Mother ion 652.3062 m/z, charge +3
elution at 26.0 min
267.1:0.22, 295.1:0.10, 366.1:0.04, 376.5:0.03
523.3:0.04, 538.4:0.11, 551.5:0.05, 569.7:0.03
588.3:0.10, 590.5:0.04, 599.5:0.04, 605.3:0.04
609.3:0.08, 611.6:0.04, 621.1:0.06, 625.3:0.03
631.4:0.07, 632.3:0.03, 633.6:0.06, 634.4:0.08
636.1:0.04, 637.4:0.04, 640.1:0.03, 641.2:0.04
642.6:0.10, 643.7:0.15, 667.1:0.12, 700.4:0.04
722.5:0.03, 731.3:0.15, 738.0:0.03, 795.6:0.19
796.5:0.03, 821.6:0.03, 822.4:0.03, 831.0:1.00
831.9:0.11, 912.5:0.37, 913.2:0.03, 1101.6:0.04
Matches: {"MYAEQAESGEAAQGGEKAK": "high"}
Modified residues: none | Precursor error: +11.7 ppm | Matched intensity: 61% | Cleavages seen: 7 of 18 | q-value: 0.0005 | Observed mass: 1953.897 Da | Residues whose order the peaks leave open: E7-S8, G9-K19
Peak identities: 523.3 y11^2, 631.4 y13^2, 667.1 y14^2, 731.3 y15^2, 795.6 y16^2, 831.0 y17^2, 912.5 y18^2, 295.1 b2, 366.1 b3, 700.4 y7-NH3, 605.3 b5-H2O, 267.1 a2

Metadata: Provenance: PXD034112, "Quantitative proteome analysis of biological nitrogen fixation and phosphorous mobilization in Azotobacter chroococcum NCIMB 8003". Experimental condition: organism: Azotobacter chroococcum; strain: NCIMB 8003; material: cells. Protein digestion was performed with trypsin. How were the spectra acquired? On Orbitrap Fusion, using CID. Fragments were measured at unit resolution, so match them within 0.5 m/z.